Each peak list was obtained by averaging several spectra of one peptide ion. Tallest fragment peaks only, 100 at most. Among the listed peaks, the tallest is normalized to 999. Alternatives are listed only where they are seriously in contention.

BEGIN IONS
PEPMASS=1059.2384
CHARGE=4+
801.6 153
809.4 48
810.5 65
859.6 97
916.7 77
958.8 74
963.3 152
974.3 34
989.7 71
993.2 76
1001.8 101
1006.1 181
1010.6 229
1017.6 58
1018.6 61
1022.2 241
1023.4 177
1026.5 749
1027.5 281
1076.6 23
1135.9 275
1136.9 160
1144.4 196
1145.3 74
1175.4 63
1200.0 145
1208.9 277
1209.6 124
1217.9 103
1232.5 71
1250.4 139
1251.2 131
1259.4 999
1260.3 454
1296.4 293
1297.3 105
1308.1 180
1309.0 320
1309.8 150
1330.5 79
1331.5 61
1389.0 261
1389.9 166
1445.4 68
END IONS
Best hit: SKSS[Phospho]NKDDEMQQC[Carbamidomethyl]VTEQNENYILDEDKNINVPIKK - very weak; else SKS[Phospho]SNKDDEMQQC[Carbamidomethyl]VTEQNENYILDEDKNINVPIKK - very weak; else S[Phospho]KSSNKDDEMQQC[Carbamidomethyl]VTEQNENYILDEDKNINVPIKK - very weak
Positional isomers that this scan does not fully resolve.
What each peak is (best match): 809.4 = b7-H2O | 859.6 = b14++ | 958.8 = y16++ | 989.7 = b17-H3PO4++ | 1144.4 = y19++ | 1208.9 = y20++ | 1232.5 = b11-H3PO4 | 1259.4 = y21++ | 1309.0 = y22++ | 1330.5 = b11 | 1331.5 = b11 isotope | 1389.0 = y23++

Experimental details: Sample source (organism): Plasmodium falciparum. Ion dissociation was performed by CID. MS2 resolution: low (0.5 m/z tolerance).